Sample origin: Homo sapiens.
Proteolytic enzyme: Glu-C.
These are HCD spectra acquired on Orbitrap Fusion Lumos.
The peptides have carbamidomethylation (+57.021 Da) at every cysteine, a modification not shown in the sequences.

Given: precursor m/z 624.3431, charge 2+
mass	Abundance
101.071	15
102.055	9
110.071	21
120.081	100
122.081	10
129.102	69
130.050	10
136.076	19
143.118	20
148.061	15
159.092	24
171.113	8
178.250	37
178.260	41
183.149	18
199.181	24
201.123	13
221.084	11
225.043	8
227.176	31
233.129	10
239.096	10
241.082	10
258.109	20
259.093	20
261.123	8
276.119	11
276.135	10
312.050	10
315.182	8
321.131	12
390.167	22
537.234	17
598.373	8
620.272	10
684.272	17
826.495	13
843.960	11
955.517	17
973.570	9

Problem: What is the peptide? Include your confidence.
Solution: GLWKLLGGFQE (high, 99%)

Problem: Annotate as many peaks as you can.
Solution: 120.081 is immonium F; 159.092 is immonium W; 259.093 is y2-NH3; 143.118 is a2; 258.109 is y2-H2O; 537.234 is y5; 148.061 is y1; 101.071 is immonium Q; 276.119 is y2; 130.050 is y1-H2O; 102.055 is immonium E; 598.373 is b5; 171.113 is b2

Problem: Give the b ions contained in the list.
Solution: b2 and b5.

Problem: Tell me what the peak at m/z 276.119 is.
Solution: Assignment for m/z 276.119: y2, i.e. the last 2 residues (QE), charge 1+.

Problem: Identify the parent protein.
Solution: Guanine nucleotide-binding protein-like 3 (GNL3, Q9BVP2), residues 239 to 249.

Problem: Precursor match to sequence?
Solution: Theory gives m/z 624.3428; the error is then +0.5 ppm.